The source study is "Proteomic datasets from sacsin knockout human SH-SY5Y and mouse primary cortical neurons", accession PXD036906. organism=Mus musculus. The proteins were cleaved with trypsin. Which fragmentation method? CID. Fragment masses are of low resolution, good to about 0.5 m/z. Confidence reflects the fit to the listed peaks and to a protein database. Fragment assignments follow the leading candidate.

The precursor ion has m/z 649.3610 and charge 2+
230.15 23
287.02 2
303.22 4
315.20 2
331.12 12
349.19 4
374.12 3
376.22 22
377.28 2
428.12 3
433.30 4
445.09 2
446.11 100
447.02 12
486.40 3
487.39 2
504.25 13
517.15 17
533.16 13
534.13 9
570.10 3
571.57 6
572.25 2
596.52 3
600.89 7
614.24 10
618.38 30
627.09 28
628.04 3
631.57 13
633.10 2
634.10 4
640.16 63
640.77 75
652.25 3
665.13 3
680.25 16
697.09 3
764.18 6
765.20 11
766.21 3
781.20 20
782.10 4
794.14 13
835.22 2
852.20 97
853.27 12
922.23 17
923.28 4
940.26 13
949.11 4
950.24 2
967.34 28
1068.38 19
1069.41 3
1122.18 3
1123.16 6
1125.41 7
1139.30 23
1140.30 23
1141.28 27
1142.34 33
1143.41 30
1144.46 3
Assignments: y1 +K[TMT6plex] at 376.22, y2 +Q at 504.25, y3 +N at 618.38, y4 +Y at 781.20, y5 +A at 852.20, y6 +D at 967.34, b1 +[TMT6plex]-T at 331.12, b2 +D at 446.11, b3 +A at 517.15, b4 +Y at 680.25, b5 +N at 794.14, b6 +Q at 922.23, b2-18 at 428.12, a1 at 303.22, a4 at 652.25, precursor-18^2+ at 640.16, y1 iso1 at 377.28, b2 iso1 at 447.02, y4 iso1 at 782.10, y5 iso1 at 853.27, b6 iso1 at 923.28
Rank 1: [TMT6plex]-TDAYNQK[TMT6plex]
Probability: 0.99
Modifications: a TMT 6/10/11-plex tag on the N-terminus and a TMT 6/10/11-plex tag on K7; Precursor mass error: -0.4 ppm; Share of listed intensity explained: 52%; Backbone bonds with an ion: 6 of 6; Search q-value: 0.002; Species: Mus musculus; Measured neutral mass: 1296.707 Da; Stretches of unproven order: none